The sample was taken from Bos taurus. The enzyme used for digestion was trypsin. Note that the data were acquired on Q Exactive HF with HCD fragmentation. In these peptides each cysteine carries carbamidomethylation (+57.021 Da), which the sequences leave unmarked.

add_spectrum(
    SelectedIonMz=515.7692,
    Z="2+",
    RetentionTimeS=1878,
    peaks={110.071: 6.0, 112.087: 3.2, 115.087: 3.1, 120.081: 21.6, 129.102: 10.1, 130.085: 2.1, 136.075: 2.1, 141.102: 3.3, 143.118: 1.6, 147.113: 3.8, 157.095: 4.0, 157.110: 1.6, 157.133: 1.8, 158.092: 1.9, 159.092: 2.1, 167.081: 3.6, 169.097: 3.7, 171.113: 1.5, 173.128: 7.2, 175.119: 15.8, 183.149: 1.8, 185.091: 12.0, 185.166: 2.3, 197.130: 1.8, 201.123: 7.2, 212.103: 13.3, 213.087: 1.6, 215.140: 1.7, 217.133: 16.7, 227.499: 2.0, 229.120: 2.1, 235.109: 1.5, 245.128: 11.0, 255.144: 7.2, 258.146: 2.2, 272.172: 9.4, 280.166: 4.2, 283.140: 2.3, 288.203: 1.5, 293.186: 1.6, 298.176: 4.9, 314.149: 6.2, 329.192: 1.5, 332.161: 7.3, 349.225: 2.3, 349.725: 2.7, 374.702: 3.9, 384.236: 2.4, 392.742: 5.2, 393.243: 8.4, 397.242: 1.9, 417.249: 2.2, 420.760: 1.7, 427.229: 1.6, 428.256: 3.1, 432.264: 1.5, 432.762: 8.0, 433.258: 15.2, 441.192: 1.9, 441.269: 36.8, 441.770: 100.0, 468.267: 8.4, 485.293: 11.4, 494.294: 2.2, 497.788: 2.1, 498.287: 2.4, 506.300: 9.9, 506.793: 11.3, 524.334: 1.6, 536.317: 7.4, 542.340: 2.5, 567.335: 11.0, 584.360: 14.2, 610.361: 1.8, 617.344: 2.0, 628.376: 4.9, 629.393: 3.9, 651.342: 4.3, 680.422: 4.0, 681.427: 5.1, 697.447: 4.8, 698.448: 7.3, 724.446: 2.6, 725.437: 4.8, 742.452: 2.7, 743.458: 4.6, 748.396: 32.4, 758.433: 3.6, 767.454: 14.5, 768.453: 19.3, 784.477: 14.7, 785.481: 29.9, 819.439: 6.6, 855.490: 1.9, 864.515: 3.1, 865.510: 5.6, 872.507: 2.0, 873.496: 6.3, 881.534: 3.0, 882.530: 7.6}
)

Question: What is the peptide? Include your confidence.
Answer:
1. GGPAPDLTFR - firm, 99%

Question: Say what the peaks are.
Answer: immonium R-NH3 at 112.087, immonium F at 120.081, y1-H2O at 157.110, y1-NH3 at 158.092, y1 at 175.119, b3 at 212.103, a4 at 255.144, b4 at 283.140, y6²⁺ at 374.702, y4 at 536.317, y5 at 651.342, y6 at 748.396, y7 at 819.439

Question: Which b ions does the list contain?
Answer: b3 and b4.